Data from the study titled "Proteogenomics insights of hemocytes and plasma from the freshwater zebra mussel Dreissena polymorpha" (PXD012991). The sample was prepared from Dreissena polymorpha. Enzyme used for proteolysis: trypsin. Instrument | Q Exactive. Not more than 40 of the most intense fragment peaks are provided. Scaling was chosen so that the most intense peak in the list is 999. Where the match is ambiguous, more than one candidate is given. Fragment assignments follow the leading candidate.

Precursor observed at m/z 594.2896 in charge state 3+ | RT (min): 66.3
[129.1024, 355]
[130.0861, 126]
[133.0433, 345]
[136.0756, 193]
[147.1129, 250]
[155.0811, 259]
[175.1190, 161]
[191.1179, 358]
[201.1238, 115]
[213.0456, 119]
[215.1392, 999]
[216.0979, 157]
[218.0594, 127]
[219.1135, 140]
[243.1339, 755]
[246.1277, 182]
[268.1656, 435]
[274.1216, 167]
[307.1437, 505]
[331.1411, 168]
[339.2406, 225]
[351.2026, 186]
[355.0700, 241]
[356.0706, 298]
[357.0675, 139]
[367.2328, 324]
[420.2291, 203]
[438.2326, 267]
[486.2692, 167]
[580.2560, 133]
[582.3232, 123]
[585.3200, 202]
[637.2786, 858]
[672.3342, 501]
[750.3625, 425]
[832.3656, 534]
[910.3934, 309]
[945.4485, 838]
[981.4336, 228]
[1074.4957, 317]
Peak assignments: {"147.1129": "y1 +K", "307.1437": "y2 +C(cam)", "420.2291": "y3 +I", "580.2560": "y4 +C(cam)", "637.2786": "y5 +G", "750.3625": "y6 +L", "910.3934": "y7 +C(cam)", "981.4336": "y8 +A", "219.1135": "b2 +FA", "486.2692": "b5 +PGL", "129.1024": "y1-H2O", "130.0861": "y1-NH3", "191.1179": "a2", "268.1656": "int(PGL)", "331.1411": "int(C(cam)LG)", "367.2328": "int(PGLV)", "582.3232": "int(PGLVSQ)", "133.0433": "immonium C(cam)"}
Interpretation: FAPGLVSQAC(cam)LGC(cam)IC(cam)K
Conf.: 99%
PTMs: carbamidomethylation on C10, carbamidomethylation on C13 and carbamidomethylation on C15
Molecular formula: C76H125N21O22S3
Mass error: -0.0 ppm
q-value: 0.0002
Stretches of unproven order: F1-A2, P3-L5, V6-Q8
Further peaks fit a co-eluting peptide: IELC(cam)SFSGFK [z=2] - b2 243.1339, y3 351.2026, y4 438.2326, y6 672.3342, y7 832.3656, y8 945.4485, y9 1074.4957